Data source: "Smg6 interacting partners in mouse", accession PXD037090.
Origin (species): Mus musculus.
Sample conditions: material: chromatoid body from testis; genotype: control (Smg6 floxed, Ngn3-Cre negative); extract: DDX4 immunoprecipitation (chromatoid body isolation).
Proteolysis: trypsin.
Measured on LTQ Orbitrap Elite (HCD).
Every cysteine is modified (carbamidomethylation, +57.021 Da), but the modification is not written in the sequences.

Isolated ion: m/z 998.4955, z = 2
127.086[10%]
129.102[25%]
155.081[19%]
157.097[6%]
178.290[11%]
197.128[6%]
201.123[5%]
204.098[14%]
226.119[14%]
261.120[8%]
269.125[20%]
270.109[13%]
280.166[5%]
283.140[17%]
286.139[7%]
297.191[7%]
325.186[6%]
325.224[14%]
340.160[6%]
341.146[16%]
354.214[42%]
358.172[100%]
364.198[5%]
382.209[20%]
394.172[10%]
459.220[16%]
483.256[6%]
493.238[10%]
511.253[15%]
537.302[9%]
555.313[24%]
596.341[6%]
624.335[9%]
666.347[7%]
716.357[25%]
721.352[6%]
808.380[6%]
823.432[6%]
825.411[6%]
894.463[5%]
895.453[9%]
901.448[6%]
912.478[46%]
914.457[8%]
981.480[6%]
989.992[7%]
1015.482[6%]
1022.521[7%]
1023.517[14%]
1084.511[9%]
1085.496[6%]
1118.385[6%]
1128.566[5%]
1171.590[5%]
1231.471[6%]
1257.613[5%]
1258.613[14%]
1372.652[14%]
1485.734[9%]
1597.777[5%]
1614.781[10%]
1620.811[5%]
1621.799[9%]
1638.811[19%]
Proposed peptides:
1. GPAGVELNSMQPVKETPGNA - firm
PTMs: none
Cleavages seen: 14 of 19
Residues whose order the peaks leave open: G1-P2, M10-Q11, P12-V13, K14-E15, N19-A20
Peak labels: y2 at 204.098, y3 at 261.120, y4 at 358.172, y5 at 459.220, y7 at 716.357, y9 at 912.478, y12 at 1258.613, y13 at 1372.652, y14 at 1485.734, y15 at 1614.781, b2 at 155.081, b3 at 226.119, b4 at 283.140, b5 at 382.209, b6 at 511.253, b7 at 624.335, b9 at 825.411, b11 at 1084.511, b16 at 1638.811, y4-H2O at 340.160, y4-NH3 at 341.146, y9-H2O at 894.463, y9-NH3 at 895.453, y10-H2O at 1022.521, y10-NH3 at 1023.517, b5-H2O at 364.198, b6-H2O at 493.238, b8-NH3 at 721.352, b9-NH3 at 808.380, b16-H2O at 1620.811, b16-NH3 at 1621.799, a2 at 127.086, a5 at 354.214, a6 at 483.256, a7 at 596.341, internal-GV-CO at 129.102, internal-GV at 157.097, internal-PV at 197.128, internal-PGN at 269.125, internal-GVE at 286.139, internal-QPV at 325.186, internal-PVK at 325.224, internal-PVKET at 555.313